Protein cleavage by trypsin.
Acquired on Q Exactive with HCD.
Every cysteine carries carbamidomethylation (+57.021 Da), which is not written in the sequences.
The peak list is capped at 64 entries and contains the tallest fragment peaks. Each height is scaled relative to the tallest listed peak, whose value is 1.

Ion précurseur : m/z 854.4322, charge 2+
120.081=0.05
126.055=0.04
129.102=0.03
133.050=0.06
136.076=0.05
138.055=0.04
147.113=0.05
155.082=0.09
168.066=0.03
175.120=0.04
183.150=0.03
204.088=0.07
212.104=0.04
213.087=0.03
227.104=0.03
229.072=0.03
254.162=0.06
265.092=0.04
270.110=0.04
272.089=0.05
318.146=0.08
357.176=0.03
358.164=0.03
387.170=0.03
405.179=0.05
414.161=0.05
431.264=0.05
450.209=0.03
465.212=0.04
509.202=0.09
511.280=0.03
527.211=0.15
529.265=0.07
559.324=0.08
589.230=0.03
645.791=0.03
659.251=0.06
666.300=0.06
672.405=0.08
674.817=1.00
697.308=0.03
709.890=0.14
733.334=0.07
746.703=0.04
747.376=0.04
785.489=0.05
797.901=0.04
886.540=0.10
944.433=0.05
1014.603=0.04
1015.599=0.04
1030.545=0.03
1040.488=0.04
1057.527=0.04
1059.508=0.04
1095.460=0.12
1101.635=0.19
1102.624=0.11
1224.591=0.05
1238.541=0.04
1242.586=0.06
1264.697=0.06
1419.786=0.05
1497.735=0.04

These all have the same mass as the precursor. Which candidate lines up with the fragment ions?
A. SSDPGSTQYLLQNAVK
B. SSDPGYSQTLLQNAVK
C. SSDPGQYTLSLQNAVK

Option B, SSDPGYSQTLLQNAVK. Compare the matched b and y ions: 7 for A, 10 for B and 6 for C.

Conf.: 99%
Peak identities: 129.102 = y1-H2O+, 136.076 = imm(Y), 147.113 = y1+, 270.110 = internal DPG, 272.089 = b3-H2O+, 318.146 = internal PGY, 405.179 = internal PGYS, 431.264 = y4+, 559.324 = y5+, 589.230 = b6-H2O+, 672.405 = y6+, 709.890 = y13++, 785.489 = y7+, 886.540 = y8+, 1014.603 = y9+, 1015.599 = y9+ 13C, 1101.635 = y10+, 1264.697 = y11+